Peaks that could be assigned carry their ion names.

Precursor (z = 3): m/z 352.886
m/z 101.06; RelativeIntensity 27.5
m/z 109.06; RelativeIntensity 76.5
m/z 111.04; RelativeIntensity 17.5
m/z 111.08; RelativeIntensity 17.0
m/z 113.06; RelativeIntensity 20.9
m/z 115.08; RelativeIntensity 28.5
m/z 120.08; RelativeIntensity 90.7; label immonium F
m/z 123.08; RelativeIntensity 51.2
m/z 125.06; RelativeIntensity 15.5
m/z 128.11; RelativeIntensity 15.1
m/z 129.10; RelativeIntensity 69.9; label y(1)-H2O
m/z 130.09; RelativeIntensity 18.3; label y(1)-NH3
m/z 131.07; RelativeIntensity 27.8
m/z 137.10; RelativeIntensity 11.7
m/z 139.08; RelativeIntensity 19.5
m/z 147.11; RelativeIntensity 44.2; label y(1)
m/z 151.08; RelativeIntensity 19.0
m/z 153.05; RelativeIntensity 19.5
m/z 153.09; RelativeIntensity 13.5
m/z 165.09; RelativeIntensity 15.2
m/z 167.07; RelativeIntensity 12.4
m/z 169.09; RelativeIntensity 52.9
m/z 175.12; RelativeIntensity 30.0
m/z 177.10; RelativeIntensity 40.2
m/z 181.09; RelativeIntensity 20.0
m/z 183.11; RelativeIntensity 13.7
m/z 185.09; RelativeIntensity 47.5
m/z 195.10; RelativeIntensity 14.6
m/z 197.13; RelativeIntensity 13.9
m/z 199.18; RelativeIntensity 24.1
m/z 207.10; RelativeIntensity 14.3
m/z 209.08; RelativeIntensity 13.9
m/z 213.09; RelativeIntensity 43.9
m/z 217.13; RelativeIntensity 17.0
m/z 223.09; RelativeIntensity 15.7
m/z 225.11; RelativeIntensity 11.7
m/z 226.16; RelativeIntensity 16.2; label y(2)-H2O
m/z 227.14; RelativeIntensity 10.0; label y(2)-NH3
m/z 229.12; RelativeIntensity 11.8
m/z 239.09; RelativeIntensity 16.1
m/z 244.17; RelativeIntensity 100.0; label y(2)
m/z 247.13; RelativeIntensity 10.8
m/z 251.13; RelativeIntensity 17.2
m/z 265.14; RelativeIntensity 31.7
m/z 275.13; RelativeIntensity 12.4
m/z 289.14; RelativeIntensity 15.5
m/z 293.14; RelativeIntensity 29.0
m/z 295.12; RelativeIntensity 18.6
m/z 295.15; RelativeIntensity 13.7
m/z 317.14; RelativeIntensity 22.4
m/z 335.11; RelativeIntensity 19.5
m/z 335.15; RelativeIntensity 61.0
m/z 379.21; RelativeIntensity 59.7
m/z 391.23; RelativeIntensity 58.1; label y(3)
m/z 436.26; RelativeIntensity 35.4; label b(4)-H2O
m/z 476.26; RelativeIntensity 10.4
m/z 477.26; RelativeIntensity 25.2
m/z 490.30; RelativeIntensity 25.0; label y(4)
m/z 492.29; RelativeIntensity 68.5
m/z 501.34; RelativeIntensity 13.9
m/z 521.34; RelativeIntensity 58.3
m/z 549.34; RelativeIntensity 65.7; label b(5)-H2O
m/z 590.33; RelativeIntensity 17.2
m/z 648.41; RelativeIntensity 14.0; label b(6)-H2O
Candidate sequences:
* EVKPIVFPK: confident
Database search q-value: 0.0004; Precursor neutral mass: 1055.636 Da

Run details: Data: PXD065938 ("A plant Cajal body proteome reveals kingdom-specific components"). Taxonomy: Nicotiana benthamiana. Conditions of this sample: material: leaf nuclear fractions and isolated Cajal bodies; extract: fluorescence-activated sorted nuclei and particles, crosslink reversed; method: label-free, Orbitrap Exploris 480, top20 HCD; pooled peak list. The proteins were cleaved with trypsin. Charge deconvolution was applied to those fragments whose charge was readable.